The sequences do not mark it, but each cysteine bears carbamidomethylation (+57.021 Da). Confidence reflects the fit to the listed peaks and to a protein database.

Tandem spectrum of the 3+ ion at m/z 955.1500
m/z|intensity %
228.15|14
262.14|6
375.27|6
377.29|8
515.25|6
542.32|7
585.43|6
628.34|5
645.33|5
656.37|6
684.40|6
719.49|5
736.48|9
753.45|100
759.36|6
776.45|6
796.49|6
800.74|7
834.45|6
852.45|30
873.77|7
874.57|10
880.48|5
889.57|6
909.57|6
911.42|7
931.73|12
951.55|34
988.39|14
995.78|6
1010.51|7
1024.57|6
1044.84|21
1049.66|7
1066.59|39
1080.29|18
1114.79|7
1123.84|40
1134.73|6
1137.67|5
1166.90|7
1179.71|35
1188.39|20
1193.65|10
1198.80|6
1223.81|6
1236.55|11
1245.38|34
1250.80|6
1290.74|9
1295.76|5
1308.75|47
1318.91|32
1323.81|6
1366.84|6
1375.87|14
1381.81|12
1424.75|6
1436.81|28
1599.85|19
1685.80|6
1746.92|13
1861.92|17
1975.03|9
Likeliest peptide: INFNESALLDFYKELDVVPNHTER - very high
Mods: none
Formula: C129H195N33O41
Calculated mass: 2862.4188 Da
Share of listed intensity explained: 77%
Bonds covered: 20 of 23
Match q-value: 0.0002
Observed mass: 2862.428 Da
Annotated peaks:
m/z 753.45: y6
m/z 1308.75: y11
m/z 1123.84: y19(2+)
m/z 1066.59: y9
m/z 1179.71: y10
m/z 1245.38: y21(2+)
m/z 951.55: y8
m/z 1318.91: y22(2+)
m/z 852.45: y7
m/z 1436.81: y12
m/z 1044.84: y17(2+)
m/z 1188.39: y20(2+)
m/z 1599.85: y13
m/z 1080.29: y18(2+)
m/z 1861.92: y15
m/z 988.39: y16(2+)
m/z 1375.87: y23(2+)
m/z 228.15: b2
m/z 1746.92: y14
m/z 931.73: y15(2+)
m/z 1290.74: y11-18
m/z 1975.03: y16
m/z 736.48: y6-17
m/z 377.29: y6(2+)
m/z 800.74: y13(2+)
m/z 1114.79: y19-18(2+)
m/z 542.32: y4
m/z 759.36: b7-17
m/z 656.37: y5
m/z 1366.84: y23-18(2+)
m/z 889.57: b8
m/z 375.27: b3
m/z 776.45: b7

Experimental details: Sample details: run type: fraction series; organism: Candidatus Nanohaloarchaeum antarcticus with Halorubrum lacusprofundi (enrichment co-culture); material: cells (whole cell protein extract); extract: SDS-PAGE gel slice, in-gel trypsin digest; fraction: gel slice below 52 kDa. Digestion: trypsin. MS used: Orbitrap Fusion Lumos. The fragment scans are low resolution (about ±0.5 m/z).